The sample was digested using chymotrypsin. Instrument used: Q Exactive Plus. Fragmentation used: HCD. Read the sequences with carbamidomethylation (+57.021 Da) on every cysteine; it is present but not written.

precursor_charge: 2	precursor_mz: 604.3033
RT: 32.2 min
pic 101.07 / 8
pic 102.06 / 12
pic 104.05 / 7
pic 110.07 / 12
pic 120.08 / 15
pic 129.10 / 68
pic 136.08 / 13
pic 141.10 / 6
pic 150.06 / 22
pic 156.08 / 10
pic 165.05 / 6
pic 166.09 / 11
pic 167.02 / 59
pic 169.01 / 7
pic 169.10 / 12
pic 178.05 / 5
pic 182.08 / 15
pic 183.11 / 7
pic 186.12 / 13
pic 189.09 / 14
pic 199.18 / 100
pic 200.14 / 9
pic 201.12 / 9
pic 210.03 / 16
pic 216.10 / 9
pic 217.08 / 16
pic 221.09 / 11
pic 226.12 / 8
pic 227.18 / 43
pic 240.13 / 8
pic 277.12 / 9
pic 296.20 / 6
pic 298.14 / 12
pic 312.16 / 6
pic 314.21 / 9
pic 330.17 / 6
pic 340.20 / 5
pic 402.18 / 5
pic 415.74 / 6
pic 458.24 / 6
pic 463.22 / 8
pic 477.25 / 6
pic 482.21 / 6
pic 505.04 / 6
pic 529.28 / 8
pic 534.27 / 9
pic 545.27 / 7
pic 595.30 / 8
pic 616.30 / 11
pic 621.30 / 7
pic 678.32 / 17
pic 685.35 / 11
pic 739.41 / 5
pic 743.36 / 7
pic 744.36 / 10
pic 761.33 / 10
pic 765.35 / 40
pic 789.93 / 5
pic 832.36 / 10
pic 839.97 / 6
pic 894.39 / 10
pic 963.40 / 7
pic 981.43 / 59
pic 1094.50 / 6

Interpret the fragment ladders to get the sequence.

The precursor at m/z 604.3033, charge 2+, has a neutral mass of 1206.592 Da.

The y ladder begins at 19.018 (water plus a proton) and is read from the C-terminus:
y1 150.06: +131.04 = M
y2 221.09: +71.03 = A
y ion 477.25: +256.16 = a gap, perhaps K + Q
y ion 534.27: +57.02 = G
y ion 621.30: +87.03 = S
y ion 678.32: +57.02 = G
y ion 765.35: +87.03 = S
y ion 894.39: +129.04 = E
y ion 981.43: +87.04 = S
y ion 1094.50: +113.07 = L/I
From the final y ion to the whole peptide (MH+): 113.10 = L/I

Reading from the N-terminal end, the b series starts at a proton (1.007):
b2 227.18: +226.17 = a gap consistent with L/I + L/I
b3 314.21: +87.03 = S

From these steps alone: LLSESGSG<gap 256.16>AM. Each L may be isoleucine.

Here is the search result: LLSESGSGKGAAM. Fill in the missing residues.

256.16: KGA, 256.154 by calculation
Calculated mass 1206.591 Da; observed 1206.592 Da.

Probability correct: 99%
Ion assignments: imm(E) = 102.06, imm(M) = 104.05, y1 = 150.06, int LS-H2O = 183.11, int GK = 186.12, int SE-CO = 189.09, a2 = 199.18, int LS = 201.12, int SE = 217.08, y2 = 221.09, b2 = 227.18, b3-H2O = 296.20, b3 = 314.21, y5 = 477.25, y11-H2O++ = 482.21, y6 = 534.27, prec-H2O++ = 595.30, y7 = 621.30, y8 = 678.32, y9 = 765.35, y10 = 894.39, y11-H2O = 963.40, y11 = 981.43, y12 = 1094.50